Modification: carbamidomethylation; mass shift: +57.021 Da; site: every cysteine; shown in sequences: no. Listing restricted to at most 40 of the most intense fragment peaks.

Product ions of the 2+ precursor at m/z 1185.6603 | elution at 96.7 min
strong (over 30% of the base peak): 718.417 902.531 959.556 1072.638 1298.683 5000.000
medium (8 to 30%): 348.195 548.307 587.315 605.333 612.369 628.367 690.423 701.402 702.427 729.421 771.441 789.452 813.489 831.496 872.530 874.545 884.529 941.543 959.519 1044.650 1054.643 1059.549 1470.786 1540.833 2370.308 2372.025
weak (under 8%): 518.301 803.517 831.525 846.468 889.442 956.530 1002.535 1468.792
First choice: SLFISGLLAGIPAAGLCTPADVVK (99%)
Modifications: only the fixed ones; Calculated mass: 2369.3029 Da; Error: +1.3 ppm; Matched intensity: 75%; Bonds covered: 13 of 23; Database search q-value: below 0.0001; Precursor neutral mass: 2369.306 Da; Order not shown by the fragments: S1-F3, I4-S5, P12-A14, P19-K24
Matched peaks: 1298.683 is y13, 1072.638 is b11, 902.531 is b9, 718.417 is b7, 959.556 is b10, 831.496 is b8, 2370.308 is parent, 874.545 is a9, 941.543 is b10-H2O, 628.367 is y6, 1044.650 is a11, 1059.549 is y10, 605.333 is b6, 587.315 is b6-H2O, 690.423 is a7, 348.195 is b3, 813.489 is b8-H2O, 884.529 is b9-H2O, 548.307 is b5, 729.421 is y7, 1054.643 is b11-H2O, 1002.535 is y9, 1468.792 is y15, 889.442 is y8

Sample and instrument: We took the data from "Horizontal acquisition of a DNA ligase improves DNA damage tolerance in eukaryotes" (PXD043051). The material is from Adineta vaga. Conditions of this sample: material: whole animal soluble protein extract. Proteins were proteolysed with trypsin. Mass spectrometer used: timsTOF Pro.